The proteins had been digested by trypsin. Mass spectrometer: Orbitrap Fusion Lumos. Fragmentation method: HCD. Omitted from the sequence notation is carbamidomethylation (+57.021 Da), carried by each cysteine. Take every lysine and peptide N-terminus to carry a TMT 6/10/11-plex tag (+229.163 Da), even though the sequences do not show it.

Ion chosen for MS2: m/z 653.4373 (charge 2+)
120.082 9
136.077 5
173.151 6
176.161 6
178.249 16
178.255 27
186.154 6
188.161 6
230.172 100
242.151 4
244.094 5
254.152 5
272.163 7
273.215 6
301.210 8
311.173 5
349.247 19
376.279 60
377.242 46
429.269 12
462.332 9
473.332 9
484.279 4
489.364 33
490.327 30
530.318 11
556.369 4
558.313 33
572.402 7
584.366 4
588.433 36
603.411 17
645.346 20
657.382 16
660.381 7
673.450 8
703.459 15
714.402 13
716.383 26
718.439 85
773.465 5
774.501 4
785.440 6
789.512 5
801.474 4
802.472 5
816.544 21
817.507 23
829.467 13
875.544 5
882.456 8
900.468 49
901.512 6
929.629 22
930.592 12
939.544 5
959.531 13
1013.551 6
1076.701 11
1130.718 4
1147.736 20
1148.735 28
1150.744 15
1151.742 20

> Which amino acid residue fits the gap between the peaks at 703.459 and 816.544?
Peak-to-peak difference 113.085; matches leucine or isoleucine (L/I), residue mass 113.084.

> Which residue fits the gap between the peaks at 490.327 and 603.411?
Delta = 113.084; match: leucine or isoleucine (L/I) (residue mass 113.084).

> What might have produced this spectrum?
FLLDVLK
P(correct): 0.99

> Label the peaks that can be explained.
120.08 [immonium F]; 230.17 [tag ion]; 349.25 [a1]; 376.28 [y1]; 377.24 [b1]; 462.33 [a2]; 489.36 [y2]; 490.33 [b2]; 588.43 [y3]; 603.41 [b3]; 703.46 [y4]; 718.44 [b4]; 789.51 [a5]; 816.54 [y5]; 817.51 [b5]; 929.63 [y6]; 930.59 [b6]